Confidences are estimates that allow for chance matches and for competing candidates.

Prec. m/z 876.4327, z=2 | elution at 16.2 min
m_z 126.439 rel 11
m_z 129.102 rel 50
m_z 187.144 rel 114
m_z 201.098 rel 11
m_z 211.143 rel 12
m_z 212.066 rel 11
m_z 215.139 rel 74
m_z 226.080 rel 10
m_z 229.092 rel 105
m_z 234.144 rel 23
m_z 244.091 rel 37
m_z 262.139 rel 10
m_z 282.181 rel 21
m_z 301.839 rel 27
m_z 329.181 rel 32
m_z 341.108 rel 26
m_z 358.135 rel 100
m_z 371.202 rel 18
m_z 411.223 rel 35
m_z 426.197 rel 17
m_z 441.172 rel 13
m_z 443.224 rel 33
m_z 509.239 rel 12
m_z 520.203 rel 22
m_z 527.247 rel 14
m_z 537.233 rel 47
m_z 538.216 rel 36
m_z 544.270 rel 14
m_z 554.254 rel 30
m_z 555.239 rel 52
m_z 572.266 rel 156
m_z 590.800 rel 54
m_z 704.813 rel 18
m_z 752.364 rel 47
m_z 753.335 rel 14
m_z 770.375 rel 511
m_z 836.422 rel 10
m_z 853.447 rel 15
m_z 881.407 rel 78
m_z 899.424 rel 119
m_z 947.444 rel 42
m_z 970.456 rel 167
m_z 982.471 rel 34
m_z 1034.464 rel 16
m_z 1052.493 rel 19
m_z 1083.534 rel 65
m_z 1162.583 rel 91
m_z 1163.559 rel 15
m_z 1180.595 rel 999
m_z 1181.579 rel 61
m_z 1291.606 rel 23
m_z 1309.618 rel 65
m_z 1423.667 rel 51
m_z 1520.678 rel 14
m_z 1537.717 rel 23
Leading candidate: TLNNEPLAEPSNTHSK
Reliability: very high, 99%
Modified residues: none; Calculated mass: 1750.8486 Da; Precursor mass error: +1.3 ppm; Intensity explained: 89%; Bonds covered: 10 of 15
What each peak is:
| m/z | ion |
|---|---|
| 129.102 | y1-H2O |
| 187.144 | a2 |
| 201.098 | int NN-CO |
| 211.143 | int PL |
| 215.139 | b2 |
| 226.080 | int NE-H2O |
| 229.092 | int NN |
| 234.144 | y2 |
| 244.091 | int NE |
| 282.181 | int PLA |
| 329.181 | b3 |
| 358.135 | int NNE |
| 371.202 | y3 |
| 411.223 | int EPLA |
| 426.197 | b4-NH3 |
| 443.224 | b4 |
| 544.270 | a5 |
| 554.254 | b5-H2O |
| 555.239 | b5-NH3 |
| 572.266 | b5 |
| 590.800 | y11^2+ |
| 752.364 | y7-H2O |
| 770.375 | y7 |
| 836.422 | b8-NH3 |
| 853.447 | b8 |
| 881.407 | y8-H2O |
| 899.424 | y8 |
| 970.456 | y9 |
| 982.471 | b9 |
| 1083.534 | y10 |
| 1162.583 | y11-H2O |
| 1163.559 | y11-NH3 |
| 1180.595 | y11 |
| 1309.618 | y12 |
| 1423.667 | y13 |
| 1520.678 | y14-NH3 |
| 1537.717 | y14 |

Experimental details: Biological source: Sordaria macrospora. Recorded for this sample: strain: R19027 (wild type); genotype: wild type; genome: PRJNA391581; material: mycelium; time: 7 days; medium: BMM liquid medium; method: trypsin digestion, pH 8. The digest was prepared with trypsin.